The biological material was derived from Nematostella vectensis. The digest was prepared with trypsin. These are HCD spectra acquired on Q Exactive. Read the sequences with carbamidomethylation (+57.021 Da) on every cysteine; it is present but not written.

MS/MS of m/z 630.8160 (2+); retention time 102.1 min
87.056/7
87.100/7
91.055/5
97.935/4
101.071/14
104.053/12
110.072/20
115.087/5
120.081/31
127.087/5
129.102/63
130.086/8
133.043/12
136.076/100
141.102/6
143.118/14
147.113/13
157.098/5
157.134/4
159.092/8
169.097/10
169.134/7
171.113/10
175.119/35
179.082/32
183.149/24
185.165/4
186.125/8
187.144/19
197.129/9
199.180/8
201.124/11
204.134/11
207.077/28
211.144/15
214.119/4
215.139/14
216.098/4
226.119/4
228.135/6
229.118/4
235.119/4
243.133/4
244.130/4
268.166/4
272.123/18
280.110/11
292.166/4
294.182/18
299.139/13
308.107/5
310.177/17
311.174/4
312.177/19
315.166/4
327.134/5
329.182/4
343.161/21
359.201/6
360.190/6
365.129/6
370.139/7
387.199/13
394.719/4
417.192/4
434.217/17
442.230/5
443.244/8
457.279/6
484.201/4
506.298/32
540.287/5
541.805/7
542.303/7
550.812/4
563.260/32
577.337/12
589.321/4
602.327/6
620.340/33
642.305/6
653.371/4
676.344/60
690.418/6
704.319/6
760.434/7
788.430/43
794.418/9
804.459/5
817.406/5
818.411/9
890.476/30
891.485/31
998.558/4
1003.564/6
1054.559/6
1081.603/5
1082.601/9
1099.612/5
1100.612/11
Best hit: (carb)-YYSNLAPVYK
Match confidence: high, 90%
Modified residues: carbamylation on the N-terminus; Elemental formula: C60H85N13O17; Monoisotopic mass: 1259.6186 Da; Source protein: Failed axon connections homolog (NEMVEDRAFT_v1g98829, A7RZI7); Residues: 118-127; Species: Nematostella vectensis
Interpreted peaks: y1 (147.113), y2 (310.177), y4 (506.298), y5 (577.337), y6 (690.418), y7 (804.459), y8 (891.485), y9 (1054.559), b1 (207.077), b2 (370.139), y1-H2O (129.102), y1-NH3 (130.086), y2-H2O (292.166), a1 (179.082), internal APV (268.166), internal SNL (315.166), internal PVY (360.190), Imm-N (87.056), Imm-Y (136.076)